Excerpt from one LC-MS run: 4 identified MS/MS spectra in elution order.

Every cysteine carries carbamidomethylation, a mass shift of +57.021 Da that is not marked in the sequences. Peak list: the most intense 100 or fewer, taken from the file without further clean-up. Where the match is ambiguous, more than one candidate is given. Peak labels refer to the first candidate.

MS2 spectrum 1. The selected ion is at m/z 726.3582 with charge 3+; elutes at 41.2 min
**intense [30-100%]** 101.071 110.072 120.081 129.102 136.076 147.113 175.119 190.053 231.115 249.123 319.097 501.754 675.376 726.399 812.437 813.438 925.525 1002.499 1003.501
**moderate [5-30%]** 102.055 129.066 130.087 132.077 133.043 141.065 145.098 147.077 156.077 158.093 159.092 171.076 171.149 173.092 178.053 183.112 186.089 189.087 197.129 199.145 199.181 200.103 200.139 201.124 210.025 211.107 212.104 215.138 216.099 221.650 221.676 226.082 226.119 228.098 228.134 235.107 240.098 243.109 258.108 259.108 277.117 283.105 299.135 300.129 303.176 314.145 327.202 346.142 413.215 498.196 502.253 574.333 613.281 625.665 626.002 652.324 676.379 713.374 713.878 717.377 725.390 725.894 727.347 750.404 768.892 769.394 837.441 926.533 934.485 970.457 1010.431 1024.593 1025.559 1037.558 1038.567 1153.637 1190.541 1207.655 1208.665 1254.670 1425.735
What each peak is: 101.071 = imm. Q, 102.055 = a1, 110.072 = imm. H, 120.081 = imm. F, 158.093 = y1-NH3, 175.119 = y1, 249.123 = a2, 259.108 = b2-H2O, 277.117 = b2, 300.129 = internal-QGN, 303.176 = y2, 346.142 = b3-H2O, 574.333 = y5, 675.376 = y6, 676.379 = y6 iso1, 713.374 = y13++, 713.878 = y13++ iso1, 768.892 = y14-NH3++, 769.394 = y14-NH3++ iso1, 812.437 = y7, 813.438 = y7 iso1, 925.525 = y8, 926.533 = y8 iso1, 1024.593 = y9, 1153.637 = y10, 1254.670 = y11, 1425.735 = y13
Plausible peptides:
#1 EFSSTAQGNTEVIHTGTLQR via the M+1 peak [85%]
Molecular formula: C91H146N28O34
Intensity explained: 36%
Bonds covered: 11 of 19
Order taken from the database: E1-F2, S3-Q7, G8-N9, G16-L18

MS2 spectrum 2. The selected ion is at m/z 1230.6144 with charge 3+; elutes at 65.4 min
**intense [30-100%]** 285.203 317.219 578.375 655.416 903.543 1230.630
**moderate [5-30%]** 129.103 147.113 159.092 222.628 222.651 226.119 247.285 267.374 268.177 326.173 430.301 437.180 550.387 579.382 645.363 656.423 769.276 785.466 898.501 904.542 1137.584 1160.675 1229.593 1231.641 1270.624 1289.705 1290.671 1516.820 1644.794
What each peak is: 129.103 = y1-H2O, 147.113 = y1, 159.092 = imm. W, 226.119 = internal-PQ, 268.177 = b2-NH3, 285.203 = b2, 317.219 = y3, 326.173 = internal-PLD, 430.301 = y4, 550.387 = a5, 578.375 = b5, 579.382 = b5 iso1, 655.416 = y6, 656.423 = y6 iso1, 898.501 = y8, 903.543 = b8, 904.542 = b8 iso1, 1137.584 = y10-NH3, 1289.705 = b11, 1516.820 = b13
Plausible peptides:
#1 RKPPVPLDWAEVQSQGEETNASDQQNEPQLGLK via the M+1 peak [90%]
Molecular formula: C158H250N46O56
Intensity explained: 70%
Bonds covered: 10 of 32
Protein match: SUMO-activating enzyme subunit 2 (UBA2, Q9UBT2)
Organism: Homo sapiens
Order taken from the database: R1-K2, P3-V5, P6-D8, W9-E11, V12-Q13, S14-Q25, N26-E27, P28-Q29, G31-L32

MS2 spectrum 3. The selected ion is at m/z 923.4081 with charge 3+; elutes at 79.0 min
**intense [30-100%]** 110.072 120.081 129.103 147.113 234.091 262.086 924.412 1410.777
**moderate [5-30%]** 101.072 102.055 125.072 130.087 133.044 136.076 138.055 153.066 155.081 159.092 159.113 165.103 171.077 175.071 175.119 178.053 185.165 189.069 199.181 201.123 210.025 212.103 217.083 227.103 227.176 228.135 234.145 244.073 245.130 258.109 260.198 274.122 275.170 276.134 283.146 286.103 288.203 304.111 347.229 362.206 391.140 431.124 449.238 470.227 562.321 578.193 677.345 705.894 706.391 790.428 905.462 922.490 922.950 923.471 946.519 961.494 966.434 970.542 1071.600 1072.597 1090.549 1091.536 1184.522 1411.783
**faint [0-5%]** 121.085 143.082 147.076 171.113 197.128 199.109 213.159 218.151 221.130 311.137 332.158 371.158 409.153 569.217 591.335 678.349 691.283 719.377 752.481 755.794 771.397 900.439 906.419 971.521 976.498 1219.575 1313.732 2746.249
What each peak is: 101.072 = imm. Q, 102.055 = imm. E, 110.072 = imm. H, 120.081 = imm. F, 121.085 = imm. F iso1, 129.103 = y1-H2O, 130.087 = y1-NH3, 133.044 = a1, 147.113 = y1, 159.092 = imm. W, 201.123 = y2-NH3, 218.151 = y2, 234.091 = a2, 244.073 = b2-H2O, 262.086 = b2, 275.170 = y3, 362.206 = y4, 391.140 = b3-H2O, 409.153 = b3, 449.238 = y5, 562.321 = y6, 677.345 = y7, 678.349 = y7 iso1, 790.428 = y8, 900.439 = y16++, 976.498 = y9, 1090.549 = y10, 1219.575 = y11
Plausible peptides:
#1 CTFQGDCVHSENLENWLDISSGAK via the M+1 peak [90%]
Molecular formula: C116H175N33O42S2
Intensity explained: 38%
Bonds covered: 14 of 23
Protein match: Plexin-C1 (PLXNC1, O60486)
Organism: Homo sapiens
Order taken from the database: C1-T2, Q4-V8, H9-L13

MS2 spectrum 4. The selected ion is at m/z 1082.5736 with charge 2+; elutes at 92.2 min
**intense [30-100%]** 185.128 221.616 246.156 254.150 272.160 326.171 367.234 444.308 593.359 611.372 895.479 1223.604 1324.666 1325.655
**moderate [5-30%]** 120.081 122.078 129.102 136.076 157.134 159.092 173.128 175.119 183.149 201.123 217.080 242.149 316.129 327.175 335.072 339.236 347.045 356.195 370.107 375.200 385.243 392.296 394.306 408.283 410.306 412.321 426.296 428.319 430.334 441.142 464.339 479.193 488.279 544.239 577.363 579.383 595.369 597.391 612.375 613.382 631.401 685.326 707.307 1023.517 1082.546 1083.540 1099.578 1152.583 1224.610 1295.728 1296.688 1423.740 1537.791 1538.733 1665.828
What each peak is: 120.081 = imm. F, 136.076 = imm. Y, 157.134 = a2, 173.128 = internal-LS-CO, 175.119 = y1, 185.128 = b2, 201.123 = internal-LS, 242.149 = internal-LQ, 246.156 = y2, 254.150 = b3-H2O, 272.160 = b3, 356.195 = internal-LQN, 367.234 = b4-H2O, 375.200 = y3, 385.243 = b4, 488.279 = y4, 895.479 = y7, 1023.517 = y8, 1152.583 = y9, 1223.604 = y10, 1224.610 = y10 iso1, 1324.666 = y11, 1423.740 = y12, 1537.791 = y13, 1665.828 = y14
Plausible peptides:
#1 ALSILQNVTAEQPYFIEAR via the M+1 peak [85%]
#2 ALSILQN[Deamidated]VTAEQPYFIEAR [5%]
Molecular formula: C98H155N25O30
Intensity explained: 45%
Bonds covered: 15 of 18
Protein match: Tetratricopeptide repeat protein 21B (TTC21B, Q7Z4L5)
Organism: Homo sapiens
Order taken from the database: A1-L2, P13-F15

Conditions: The sample was taken from Homo sapiens. Sample conditions: material: colon tissue; method: LC-MS/MS, Q Exactive HF. The protein sample was treated with trypsin for digestion. The technique used to fragment the peptides was HCD.